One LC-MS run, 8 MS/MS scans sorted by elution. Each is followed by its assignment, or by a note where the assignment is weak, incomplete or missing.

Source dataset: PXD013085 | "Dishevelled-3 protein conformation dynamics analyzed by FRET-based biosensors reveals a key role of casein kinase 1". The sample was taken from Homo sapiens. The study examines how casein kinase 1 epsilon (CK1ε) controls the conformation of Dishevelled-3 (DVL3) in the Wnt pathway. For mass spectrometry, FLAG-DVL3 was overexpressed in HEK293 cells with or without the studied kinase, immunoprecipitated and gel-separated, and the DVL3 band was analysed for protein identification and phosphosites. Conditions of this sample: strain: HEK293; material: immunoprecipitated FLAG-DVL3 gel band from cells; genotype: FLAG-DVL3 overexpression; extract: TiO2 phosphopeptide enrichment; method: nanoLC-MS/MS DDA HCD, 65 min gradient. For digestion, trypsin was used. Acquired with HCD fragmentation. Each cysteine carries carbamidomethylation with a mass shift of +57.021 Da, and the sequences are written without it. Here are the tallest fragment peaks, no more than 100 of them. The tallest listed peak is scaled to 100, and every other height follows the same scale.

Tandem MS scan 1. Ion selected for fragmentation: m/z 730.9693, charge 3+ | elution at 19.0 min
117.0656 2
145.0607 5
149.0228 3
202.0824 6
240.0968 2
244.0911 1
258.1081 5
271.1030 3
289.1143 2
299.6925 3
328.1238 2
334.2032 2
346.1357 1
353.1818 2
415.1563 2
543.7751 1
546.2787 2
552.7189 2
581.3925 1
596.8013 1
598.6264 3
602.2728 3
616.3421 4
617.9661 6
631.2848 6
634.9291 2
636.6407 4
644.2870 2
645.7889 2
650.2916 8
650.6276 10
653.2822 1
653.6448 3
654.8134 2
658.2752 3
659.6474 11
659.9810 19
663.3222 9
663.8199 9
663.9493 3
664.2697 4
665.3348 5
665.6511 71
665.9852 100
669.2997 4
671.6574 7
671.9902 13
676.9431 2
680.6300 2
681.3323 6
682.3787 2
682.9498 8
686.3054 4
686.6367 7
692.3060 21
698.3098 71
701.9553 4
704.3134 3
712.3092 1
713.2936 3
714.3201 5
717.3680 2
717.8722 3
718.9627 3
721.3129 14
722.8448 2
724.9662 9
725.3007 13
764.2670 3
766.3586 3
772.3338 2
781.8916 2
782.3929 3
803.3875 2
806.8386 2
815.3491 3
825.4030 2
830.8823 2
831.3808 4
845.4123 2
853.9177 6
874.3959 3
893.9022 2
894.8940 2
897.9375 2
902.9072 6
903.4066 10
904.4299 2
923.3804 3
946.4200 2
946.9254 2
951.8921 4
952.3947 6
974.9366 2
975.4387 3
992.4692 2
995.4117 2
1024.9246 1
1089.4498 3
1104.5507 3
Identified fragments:
299.6925: y5++
645.7889: y10++
714.3201: y11++ +H
815.3491: y13++ +SD
923.3804: y15++ +SE
951.8921: y16++ +G
995.4117: y17++ +S
682.9498: y18+++ +G
701.9553: y19+++ +G
145.0607: b2 +SG
202.0824: b3 +G
289.1143: b4 +S
346.1357: b5 +G
764.2670: b9
334.2032: y6-H3PO4++
546.2787: y9-H3PO4++
596.8013: y10-H3PO4++
665.3348: y11-H3PO4++
722.8448: y12-H3PO4++
766.3586: y13-H3PO4++
806.8386: y13-NH3++
830.8823: y14-H3PO4++
874.3959: y15-H3PO4++
902.9072: y16-H3PO4++
946.4200: y17-H3PO4++
974.9366: y18-H3PO4++
271.1030: b4-H2O
328.1238: b5-H2O
415.1563: b6-H2O
117.0656: a2
698.3098: precursor-H3PO4+++
724.9662: precursor-H2O+++
725.3007: precursor-H2O+++ isotope
831.3808: y14-H3PO4++ isotope
903.4066: y16-H3PO4++ isotope
946.9254: y17-H3PO4++ isotope
952.3947: y16++ isotope
975.4387: y18-H3PO4++ isotope
Sequence: SGGSGSESDHTT(+79.97)RSS(+79.97)LRGPR, probability 35%; SGGSGSESDHTTRS(+79.97)S(+79.97)LRGPR, probability 35%; SGGSGSESDHTT(+79.97)RS(+79.97)SLRGPR, probability 10%; SGGSGSESDHT(+79.97)TRSS(+79.97)LRGPR, probability 10%
The doubt is over which residue is modified.

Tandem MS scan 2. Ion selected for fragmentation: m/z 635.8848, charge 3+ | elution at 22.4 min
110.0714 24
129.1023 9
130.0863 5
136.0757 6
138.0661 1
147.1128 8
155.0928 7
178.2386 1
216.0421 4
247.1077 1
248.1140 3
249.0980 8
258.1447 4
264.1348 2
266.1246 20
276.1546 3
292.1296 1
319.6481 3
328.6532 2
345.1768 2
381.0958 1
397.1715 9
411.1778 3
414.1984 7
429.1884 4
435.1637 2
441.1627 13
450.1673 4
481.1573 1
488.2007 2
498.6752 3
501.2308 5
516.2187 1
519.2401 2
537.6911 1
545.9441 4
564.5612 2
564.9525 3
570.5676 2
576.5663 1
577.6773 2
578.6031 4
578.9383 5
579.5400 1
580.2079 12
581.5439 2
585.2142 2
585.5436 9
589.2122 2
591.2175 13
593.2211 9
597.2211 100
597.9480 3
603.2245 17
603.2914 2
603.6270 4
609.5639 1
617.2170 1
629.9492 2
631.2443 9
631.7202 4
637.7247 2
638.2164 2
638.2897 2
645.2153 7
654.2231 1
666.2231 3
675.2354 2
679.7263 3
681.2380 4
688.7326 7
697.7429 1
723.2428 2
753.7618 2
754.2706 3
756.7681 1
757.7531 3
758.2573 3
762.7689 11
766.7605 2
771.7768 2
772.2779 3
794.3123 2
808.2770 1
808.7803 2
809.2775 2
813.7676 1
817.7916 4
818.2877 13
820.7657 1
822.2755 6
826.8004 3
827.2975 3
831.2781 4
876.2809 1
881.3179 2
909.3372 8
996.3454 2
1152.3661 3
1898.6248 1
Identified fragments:
147.1128: y1 +K
276.1546: y2 +E
617.2170: y5 +S(+79.97)SS
754.2706: y6 +H
820.7657: y12++
266.1246: b2 +HQ
429.1884: b3 +Y
516.2187: b4 +S
631.2443: b5 +D
794.3123: b6 +Y
909.3372: b7 +D
1152.3661: b8 +Y(+79.97)
645.2153: b9++ +H
129.1023: y1-H2O
130.0863: y1-NH3
258.1447: y2-H2O
345.1768: y3-H2O
519.2401: y5-H3PO4
328.6532: y6-H3PO4++
450.1673: y7-H3PO4++
589.2122: y9-H3PO4++
771.7768: y12-H3PO4++
876.2809: y13-NH3++
248.1140: b2-H2O
249.0980: b2-NH3
411.1778: b3-H2O
679.7263: b10-H3PO4++
723.2428: b11-H3PO4++
766.7605: b12-H3PO4++
831.2781: b13-H3PO4++
603.2245: precursor-H3PO4+++
481.1573: int(SDYD)
110.0714: Imm-H
136.0757: Imm-Y
216.0421: Imm-Y(ph)
772.2779: y12-H3PO4++ isotope
Sequence: HQYSDYDY(+79.97)HS(+79.97)SSEK, probability 40%; HQYSDYDY(+79.97)HSS(+79.97)SEK, probability 35%; HQYSDYDY(+79.97)HSSS(+79.97)EK, probability 20%
The doubt is over which residue is modified.

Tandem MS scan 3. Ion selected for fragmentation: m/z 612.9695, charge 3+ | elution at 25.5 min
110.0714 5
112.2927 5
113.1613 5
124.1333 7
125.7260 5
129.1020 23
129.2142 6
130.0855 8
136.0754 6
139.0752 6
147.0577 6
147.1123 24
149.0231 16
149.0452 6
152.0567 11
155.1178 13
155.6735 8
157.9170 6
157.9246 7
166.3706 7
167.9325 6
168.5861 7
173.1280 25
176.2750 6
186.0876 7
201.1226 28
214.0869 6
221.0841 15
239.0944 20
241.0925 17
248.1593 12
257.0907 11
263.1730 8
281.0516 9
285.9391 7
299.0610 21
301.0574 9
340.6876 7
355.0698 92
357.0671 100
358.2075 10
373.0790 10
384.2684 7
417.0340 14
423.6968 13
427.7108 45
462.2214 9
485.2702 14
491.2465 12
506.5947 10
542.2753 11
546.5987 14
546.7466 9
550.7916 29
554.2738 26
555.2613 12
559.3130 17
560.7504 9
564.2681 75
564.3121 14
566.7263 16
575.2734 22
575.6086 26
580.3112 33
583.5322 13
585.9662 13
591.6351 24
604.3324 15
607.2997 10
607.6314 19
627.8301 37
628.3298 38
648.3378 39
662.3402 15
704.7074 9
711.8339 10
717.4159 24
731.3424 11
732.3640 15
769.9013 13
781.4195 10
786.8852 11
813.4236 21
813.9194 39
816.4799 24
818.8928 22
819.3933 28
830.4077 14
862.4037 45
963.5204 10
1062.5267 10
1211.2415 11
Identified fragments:
147.1123: y1 +K
248.1593: y2 +T
491.2465: y4 +DQ
604.3324: y5 +L
717.4159: y6 +I
816.4799: y7 +V
963.5204: y8 +M(+15.99)
550.7916: y9++ +H
627.8301: y11++ +PG
818.8928: y14++ +SKS(+79.97)
862.4037: y15++ +S
575.2734: y15+++
201.1226: b2 +IS
560.7504: b10++
731.3424: b13++ +ILD
129.1020: y1-H2O
130.0855: y1-NH3
358.2075: y3-H2O
542.2753: y9-NH3++
662.3402: y12-H3PO4++
769.9013: y14-H3PO4++
813.4236: y15-H3PO4++
830.4077: y15-CH4SO++
485.2702: b5-H3PO4
462.2214: b9-H3PO4++
173.1280: a2
580.3112: precursor-H3PO4+++
591.6351: precursor-CH4SO+++
607.2997: precursor-NH3+++
110.0714: Imm-H
575.6086: y15+++ isotope
607.6314: precursor-NH3+++ isotope
628.3298: y11++ isotope
813.9194: y15-H3PO4++ isotope
819.3933: y14++ isotope
Sequence: ISSKS(+79.97)PGHM(+15.99)VILDQTK, probability 98%

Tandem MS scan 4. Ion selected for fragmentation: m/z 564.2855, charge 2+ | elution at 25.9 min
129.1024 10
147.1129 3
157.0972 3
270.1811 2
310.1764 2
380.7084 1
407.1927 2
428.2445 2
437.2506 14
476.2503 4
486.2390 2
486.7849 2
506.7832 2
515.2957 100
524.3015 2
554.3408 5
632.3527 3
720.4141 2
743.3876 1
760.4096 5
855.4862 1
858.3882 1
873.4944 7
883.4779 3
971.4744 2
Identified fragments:
147.1129: y1 +K
310.1764: y2 +Y
858.3882: y6
971.4744: y7 +L
486.2390: y7++
157.0972: b2 +GV
270.1811: b3 +L
554.3408: b5 +QR
476.2503: y4-H3PO4
632.3527: y5-H3PO4
760.4096: y6-H3PO4
380.7084: y6-H3PO4++
873.4944: y7-H3PO4
437.2506: y7-H3PO4++
486.7849: y8-H3PO4++
720.4141: b7-H3PO4
883.4779: b8-H3PO4
129.1024: a2
515.2957: precursor-H3PO4++
Sequence: GVLQRPS(+79.97)YK, probability 99%

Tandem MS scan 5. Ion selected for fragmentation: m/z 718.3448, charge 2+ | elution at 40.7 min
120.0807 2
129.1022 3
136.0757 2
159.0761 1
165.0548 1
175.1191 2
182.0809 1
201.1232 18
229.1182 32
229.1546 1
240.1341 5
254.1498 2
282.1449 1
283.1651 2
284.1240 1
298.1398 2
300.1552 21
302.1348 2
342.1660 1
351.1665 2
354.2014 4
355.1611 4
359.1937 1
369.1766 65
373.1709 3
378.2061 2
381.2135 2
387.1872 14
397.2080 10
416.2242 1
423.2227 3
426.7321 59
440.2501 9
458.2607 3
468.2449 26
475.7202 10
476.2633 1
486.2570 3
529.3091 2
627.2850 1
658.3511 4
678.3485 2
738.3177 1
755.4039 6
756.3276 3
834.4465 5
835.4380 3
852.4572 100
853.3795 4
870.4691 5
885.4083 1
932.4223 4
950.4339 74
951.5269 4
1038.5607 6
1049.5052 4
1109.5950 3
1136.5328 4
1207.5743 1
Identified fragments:
175.1191: y1 +R
627.2850: y5
756.3276: y6 +E
853.3795: y7 +P
950.4339: y8 +P
475.7202: y8++
1049.5052: y9 +V
1136.5328: y10 +S
1207.5743: y11 +A
229.1182: b2 +DL
300.1552: b3 +A
387.1872: b4 +S
486.2570: b5 +V
416.2242: y4-H3PO4
529.3091: y5-H3PO4
658.3511: y6-H3PO4
738.3177: y6-H2O
755.4039: y7-H3PO4
378.2061: y7-H3PO4++
852.4572: y8-H3PO4
932.4223: y8-H2O
426.7321: y8-H3PO4++
951.5269: y9-H3PO4
476.2633: y9-H3PO4++
1038.5607: y10-H3PO4
1109.5950: y11-H3PO4
282.1449: b3-H2O
369.1766: b4-H2O
468.2449: b5-H2O
201.1232: a2
359.1937: a4
458.2607: a5
159.0761: int(AS)
381.2135: int(SVPP)
423.2227: int(VPPE)
Sequence: DLASVPPELTAS(+79.97)R, probability 55%; DLASVPPELT(+79.97)ASR, probability 45%
The doubt is over which residue is modified.

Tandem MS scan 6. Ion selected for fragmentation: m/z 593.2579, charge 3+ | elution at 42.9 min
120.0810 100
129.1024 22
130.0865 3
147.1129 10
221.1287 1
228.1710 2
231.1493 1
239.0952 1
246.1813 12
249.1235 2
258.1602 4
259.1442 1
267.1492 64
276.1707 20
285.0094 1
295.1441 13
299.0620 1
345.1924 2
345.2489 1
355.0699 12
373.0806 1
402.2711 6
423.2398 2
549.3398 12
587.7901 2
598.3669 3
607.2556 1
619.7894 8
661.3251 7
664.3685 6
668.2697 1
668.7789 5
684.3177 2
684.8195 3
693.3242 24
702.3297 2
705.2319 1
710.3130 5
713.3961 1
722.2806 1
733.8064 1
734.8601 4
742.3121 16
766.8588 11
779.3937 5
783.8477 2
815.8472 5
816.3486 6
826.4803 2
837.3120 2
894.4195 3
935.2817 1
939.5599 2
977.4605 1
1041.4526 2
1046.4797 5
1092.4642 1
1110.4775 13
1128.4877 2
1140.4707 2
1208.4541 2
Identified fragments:
147.1129: y1 +K
246.1813: y2 +V
345.2489: y3 +V
402.2711: y4 +G
549.3398: y5 +F
664.3685: y6 +D
779.3937: y7 +D
894.4195: y8 +D
1041.4526: y9 +M(+15.99)
1208.4541: y10 +S(+79.97)
668.7789: y11++ +K
742.3121: y12++ +F
815.8472: y13++ +F
295.1441: b2 +FF
129.1024: y1-H2O
130.0865: y1-NH3
228.1710: y2-H2O
977.4605: y9-CH4SO
1110.4775: y10-H3PO4
619.7894: y11-H3PO4++
693.3242: y12-H3PO4++
710.3130: y12-CH4SO++
733.8064: y12-NH3++
766.8588: y13-H3PO4++
783.8477: y13-CH4SO++
668.2697: b11-H3PO4++
267.1492: a2
276.1707: int(FK)
423.2398: int(FFK)
120.0810: Imm-F
816.3486: y13++ isotope
Sequence: FFFKS(+79.97)M(+15.99)DDDFGVVK, probability 99%

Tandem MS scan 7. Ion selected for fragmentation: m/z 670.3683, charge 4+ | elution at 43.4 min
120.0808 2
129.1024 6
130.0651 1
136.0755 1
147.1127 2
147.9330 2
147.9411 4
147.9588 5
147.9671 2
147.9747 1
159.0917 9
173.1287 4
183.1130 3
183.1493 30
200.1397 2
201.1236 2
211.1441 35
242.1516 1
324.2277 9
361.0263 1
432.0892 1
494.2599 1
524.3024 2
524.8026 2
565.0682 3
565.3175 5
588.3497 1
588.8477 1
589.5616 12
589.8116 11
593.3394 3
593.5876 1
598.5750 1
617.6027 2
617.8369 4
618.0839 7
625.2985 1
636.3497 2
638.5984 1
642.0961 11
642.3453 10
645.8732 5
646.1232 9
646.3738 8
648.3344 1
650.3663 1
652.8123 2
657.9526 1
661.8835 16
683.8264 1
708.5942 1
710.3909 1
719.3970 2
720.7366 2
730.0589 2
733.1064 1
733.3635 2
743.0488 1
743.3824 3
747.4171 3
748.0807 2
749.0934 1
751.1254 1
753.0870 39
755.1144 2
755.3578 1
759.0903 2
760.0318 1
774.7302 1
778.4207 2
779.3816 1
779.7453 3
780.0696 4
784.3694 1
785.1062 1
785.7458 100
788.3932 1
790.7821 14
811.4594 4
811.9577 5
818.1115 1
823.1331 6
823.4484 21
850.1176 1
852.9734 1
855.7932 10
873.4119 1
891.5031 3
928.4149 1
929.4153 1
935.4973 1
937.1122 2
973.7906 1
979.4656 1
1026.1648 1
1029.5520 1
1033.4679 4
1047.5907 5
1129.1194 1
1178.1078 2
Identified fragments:
147.1127: y1 +K
494.2599: y4 +PSY
650.3663: y5 +R
778.4207: y6 +Q
891.5031: y7 +L
1047.5907: y9 +GV
524.3024: y9++
588.3497: y10++ +K
661.8835: y11++ +F
719.3970: y12++ +D
811.4594: y14++ +LA
1029.5520: y17++ +RVT(+79.97)
1178.1078: y20++ +PAE
785.7458: y20+++
589.5616: y20++++
823.4484: y21+++ +L
617.8369: y21++++
855.7932: y22+++ +P
642.0961: y22++++
211.1441: b2 +LP
324.2277: b3 +L
129.1024: y1-H2O
710.3909: y12-H2O++
852.9734: y15-H3PO4++
1129.1194: y20-H3PO4++
743.3824: b13-H2O++
183.1493: a2
645.8732: precursor-H3PO4++++
242.1516: int(LQ)
120.0808: Imm-F
136.0755: Imm-Y
524.8026: y9++ isotope
588.8477: y10++ isotope
589.8116: y20++++ isotope
618.0839: y21++++ isotope
642.3453: y22++++ isotope
646.1232: precursor-H3PO4++++ isotope
646.3738: precursor-H3PO4++++ 2nd isotope
811.9577: y14++ isotope
Sequence: LPLPAERVT(+79.97)LADFKGVLQRPSYK, probability 99%

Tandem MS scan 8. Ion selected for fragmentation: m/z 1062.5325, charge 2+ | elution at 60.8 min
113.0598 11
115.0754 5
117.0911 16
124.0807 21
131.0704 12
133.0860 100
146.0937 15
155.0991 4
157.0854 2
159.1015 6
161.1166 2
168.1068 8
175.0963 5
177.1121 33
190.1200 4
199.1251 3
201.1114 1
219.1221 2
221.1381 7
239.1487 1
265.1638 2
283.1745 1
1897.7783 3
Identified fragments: no assignments
Sequence: no peptide assigned